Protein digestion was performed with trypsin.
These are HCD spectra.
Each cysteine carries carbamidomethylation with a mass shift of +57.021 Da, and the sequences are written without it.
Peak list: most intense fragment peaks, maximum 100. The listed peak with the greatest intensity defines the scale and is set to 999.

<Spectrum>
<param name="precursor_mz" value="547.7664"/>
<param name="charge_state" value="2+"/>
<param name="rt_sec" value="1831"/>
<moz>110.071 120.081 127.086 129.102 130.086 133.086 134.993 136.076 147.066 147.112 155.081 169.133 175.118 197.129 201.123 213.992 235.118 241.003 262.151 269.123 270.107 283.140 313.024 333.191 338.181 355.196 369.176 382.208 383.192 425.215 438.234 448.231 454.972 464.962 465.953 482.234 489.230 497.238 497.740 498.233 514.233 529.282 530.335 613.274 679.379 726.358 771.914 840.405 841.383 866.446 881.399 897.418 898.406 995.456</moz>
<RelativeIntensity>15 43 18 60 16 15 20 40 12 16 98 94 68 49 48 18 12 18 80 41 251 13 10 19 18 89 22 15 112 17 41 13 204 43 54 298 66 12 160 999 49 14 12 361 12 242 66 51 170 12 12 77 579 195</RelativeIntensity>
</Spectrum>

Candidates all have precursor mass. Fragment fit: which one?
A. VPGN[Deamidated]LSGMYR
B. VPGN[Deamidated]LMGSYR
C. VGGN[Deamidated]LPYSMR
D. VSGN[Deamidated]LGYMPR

The answer is B. Counting the matched b and y ions gives 10 for A, 12 for B, 3 for C and 3 for D.

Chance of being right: 0.99
Explained peaks:
mz,ion
127.086,int PG-CO
136.076,immonium Y
155.081,int PG
169.133,a2+
175.118,y1+
197.129,b2+
270.107,int PGN[Deamidated]
338.181,y2+
369.176,b4+
383.192,int PGN[Deamidated]L
425.215,y3+
482.234,y4+
489.230,y9-H2O++
498.233,y9++
514.233,int PGN[Deamidated]LM
613.274,y5+
726.358,y6+
841.383,y7+
898.406,y8+
995.456,y9+